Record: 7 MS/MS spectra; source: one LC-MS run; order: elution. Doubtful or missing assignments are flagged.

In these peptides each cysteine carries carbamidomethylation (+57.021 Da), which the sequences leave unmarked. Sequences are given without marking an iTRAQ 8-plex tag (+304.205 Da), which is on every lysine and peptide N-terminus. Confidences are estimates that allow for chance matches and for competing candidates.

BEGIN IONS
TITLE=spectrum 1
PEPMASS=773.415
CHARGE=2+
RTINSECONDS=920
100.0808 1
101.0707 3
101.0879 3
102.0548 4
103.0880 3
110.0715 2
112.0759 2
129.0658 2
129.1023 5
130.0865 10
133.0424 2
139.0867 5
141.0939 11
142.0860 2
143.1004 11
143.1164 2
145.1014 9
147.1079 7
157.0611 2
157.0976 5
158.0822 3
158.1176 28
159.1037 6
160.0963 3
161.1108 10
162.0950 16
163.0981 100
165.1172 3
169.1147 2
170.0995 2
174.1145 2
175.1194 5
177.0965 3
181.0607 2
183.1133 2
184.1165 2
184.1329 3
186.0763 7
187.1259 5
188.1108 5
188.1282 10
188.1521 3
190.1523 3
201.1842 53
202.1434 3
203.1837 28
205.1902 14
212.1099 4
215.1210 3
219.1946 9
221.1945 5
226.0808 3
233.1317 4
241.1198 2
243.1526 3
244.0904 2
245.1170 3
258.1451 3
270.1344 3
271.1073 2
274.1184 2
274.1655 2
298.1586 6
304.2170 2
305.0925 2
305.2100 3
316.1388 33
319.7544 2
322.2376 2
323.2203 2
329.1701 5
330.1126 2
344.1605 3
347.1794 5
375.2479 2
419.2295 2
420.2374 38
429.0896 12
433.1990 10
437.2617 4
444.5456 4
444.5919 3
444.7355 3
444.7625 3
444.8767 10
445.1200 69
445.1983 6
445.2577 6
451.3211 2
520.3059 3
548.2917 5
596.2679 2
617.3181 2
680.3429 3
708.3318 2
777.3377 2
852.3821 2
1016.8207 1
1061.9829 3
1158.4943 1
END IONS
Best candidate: unassigned

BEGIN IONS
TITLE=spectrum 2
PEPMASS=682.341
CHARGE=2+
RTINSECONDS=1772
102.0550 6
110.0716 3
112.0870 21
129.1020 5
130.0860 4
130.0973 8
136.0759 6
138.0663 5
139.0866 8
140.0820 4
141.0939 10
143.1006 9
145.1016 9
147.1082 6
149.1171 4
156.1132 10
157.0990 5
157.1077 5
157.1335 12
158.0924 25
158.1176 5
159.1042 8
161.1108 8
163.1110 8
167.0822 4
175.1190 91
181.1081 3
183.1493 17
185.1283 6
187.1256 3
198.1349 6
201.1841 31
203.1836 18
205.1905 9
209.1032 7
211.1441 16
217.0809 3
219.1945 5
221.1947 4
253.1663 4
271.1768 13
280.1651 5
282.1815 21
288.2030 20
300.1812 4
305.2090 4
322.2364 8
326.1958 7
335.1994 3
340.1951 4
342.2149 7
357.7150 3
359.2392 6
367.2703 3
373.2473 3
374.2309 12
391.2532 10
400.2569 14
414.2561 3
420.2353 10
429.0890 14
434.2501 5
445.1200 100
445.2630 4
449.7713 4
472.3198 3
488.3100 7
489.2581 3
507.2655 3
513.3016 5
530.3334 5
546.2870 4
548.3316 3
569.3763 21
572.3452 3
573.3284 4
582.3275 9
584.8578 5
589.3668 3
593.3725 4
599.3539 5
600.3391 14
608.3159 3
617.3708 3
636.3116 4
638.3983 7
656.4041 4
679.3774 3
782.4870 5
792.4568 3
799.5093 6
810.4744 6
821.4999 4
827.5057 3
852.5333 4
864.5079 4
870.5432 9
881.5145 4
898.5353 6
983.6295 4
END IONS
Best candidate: none found

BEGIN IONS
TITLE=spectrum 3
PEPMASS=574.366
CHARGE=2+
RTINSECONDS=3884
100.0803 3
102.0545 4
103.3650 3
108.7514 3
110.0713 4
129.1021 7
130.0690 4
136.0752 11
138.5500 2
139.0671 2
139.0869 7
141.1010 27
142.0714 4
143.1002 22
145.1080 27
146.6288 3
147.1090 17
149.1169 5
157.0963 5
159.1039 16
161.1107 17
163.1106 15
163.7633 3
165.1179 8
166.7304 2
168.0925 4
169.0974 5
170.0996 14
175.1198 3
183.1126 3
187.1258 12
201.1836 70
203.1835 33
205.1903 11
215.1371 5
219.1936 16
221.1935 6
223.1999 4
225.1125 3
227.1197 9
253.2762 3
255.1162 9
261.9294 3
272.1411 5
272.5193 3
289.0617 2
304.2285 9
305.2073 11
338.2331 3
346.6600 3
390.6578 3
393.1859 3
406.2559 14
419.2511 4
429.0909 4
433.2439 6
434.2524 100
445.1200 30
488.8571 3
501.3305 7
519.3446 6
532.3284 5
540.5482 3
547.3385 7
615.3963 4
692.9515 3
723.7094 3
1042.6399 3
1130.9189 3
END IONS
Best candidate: unknown

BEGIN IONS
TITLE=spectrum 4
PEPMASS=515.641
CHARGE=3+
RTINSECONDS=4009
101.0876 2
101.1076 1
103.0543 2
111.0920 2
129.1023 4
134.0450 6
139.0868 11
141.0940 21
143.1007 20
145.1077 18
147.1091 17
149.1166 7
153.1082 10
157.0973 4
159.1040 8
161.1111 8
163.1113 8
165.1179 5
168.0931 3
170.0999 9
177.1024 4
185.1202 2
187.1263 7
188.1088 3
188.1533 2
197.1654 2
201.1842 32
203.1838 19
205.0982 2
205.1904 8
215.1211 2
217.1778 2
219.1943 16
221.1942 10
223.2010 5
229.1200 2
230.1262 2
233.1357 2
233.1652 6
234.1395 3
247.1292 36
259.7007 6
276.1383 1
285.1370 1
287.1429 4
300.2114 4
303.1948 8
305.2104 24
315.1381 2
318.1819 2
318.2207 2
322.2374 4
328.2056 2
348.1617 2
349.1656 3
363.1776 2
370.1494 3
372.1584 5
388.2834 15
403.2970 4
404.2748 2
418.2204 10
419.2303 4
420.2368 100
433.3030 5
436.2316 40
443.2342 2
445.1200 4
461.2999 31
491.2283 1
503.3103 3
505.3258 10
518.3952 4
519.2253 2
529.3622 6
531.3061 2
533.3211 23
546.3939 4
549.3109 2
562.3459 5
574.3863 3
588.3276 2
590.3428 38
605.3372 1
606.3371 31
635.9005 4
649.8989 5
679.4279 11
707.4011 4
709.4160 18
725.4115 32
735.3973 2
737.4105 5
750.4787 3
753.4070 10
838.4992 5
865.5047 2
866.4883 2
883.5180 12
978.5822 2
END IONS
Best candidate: unidentified

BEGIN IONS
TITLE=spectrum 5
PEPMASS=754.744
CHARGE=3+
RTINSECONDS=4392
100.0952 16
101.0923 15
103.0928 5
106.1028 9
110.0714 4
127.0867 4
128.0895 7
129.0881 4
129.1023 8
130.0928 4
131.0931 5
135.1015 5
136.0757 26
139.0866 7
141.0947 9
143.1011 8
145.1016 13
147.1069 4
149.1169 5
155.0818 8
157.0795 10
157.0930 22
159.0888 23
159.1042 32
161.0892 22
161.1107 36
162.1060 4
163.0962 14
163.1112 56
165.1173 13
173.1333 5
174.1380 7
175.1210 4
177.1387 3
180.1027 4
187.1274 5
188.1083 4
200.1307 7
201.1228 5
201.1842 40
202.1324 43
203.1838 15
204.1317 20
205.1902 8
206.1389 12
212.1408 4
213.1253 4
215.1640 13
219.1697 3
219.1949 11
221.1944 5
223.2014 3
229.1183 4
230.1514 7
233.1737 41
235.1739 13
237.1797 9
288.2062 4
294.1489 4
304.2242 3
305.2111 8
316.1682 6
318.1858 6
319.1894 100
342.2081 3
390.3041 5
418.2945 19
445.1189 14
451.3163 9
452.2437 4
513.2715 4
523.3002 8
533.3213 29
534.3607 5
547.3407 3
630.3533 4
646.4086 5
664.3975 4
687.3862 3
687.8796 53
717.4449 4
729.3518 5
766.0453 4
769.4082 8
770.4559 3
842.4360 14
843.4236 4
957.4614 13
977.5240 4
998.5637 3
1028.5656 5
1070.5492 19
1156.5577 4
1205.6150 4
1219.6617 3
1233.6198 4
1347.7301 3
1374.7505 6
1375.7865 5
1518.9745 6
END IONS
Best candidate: not identified

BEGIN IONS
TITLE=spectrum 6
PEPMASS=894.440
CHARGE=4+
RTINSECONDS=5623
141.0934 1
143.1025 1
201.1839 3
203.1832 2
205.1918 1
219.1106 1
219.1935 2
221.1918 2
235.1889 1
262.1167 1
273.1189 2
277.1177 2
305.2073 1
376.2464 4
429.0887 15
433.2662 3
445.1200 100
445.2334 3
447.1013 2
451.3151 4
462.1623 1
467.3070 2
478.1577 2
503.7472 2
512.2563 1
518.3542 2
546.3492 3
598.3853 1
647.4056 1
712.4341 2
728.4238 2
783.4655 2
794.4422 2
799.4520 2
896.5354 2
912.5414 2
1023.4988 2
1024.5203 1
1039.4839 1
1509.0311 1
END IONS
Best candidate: unknown

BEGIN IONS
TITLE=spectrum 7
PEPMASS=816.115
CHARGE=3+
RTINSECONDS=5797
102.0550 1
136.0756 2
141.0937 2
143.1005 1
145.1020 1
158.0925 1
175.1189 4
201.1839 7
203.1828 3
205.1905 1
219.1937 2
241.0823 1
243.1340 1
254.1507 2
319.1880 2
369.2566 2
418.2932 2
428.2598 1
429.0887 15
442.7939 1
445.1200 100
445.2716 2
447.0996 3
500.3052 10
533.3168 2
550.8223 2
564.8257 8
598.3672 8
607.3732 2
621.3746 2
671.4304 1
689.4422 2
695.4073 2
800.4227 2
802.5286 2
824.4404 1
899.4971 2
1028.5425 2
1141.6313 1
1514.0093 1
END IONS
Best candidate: unassigned

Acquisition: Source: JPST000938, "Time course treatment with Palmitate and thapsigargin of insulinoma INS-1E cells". The analysed material came from Rattus rattus. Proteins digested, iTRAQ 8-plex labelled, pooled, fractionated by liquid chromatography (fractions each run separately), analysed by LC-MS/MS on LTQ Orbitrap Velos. Recorded for this sample: material: INS-1E insulinoma cells; strain: INS-1E. Enzymatic digestion was performed using trypsin. Fragmentation by HCD; spectra measured on LTQ Orbitrap Velos.